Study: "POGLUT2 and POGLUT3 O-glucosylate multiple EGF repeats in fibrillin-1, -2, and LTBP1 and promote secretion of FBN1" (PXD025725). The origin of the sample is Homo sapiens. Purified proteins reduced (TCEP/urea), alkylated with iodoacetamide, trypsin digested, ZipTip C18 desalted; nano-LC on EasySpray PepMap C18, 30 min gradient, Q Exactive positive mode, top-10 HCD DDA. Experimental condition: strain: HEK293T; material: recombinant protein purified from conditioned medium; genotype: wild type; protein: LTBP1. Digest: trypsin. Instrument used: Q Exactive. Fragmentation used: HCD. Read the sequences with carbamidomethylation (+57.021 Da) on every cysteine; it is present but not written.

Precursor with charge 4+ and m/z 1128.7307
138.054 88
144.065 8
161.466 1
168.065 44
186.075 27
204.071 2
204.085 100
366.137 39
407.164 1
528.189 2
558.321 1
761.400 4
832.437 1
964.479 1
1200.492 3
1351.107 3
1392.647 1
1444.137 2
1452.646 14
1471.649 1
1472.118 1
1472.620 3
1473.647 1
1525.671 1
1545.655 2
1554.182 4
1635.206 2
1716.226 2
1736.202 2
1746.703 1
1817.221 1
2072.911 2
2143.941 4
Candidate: KECYYNLNDASLCDNVLAPNVTK plus an N-glycan near 1810 Da; its composition is open, taking the precursor as the M+1 isotope peak
Posterior probability: 90%
Neutral mass: 4510.894 Da
What each peak is: HexNAc fragment oxonium (138.054) | HexNAc fragment oxonium (144.065) | HexNAc-2H2O oxonium (168.065) | HexNAc-H2O oxonium (186.075) | HexNAc oxonium (204.085) | HexHexNAc oxonium (366.137) | Hex2HexNAc oxonium (528.189) | y5 (558.321) | b9 (1200.492) | Y0++ (1351.107) | Y1++ (1452.646) | b12 (1471.649) | Y2++ (1554.182) | b14 (1746.703) | b17 (2072.911) | b18 (2143.941)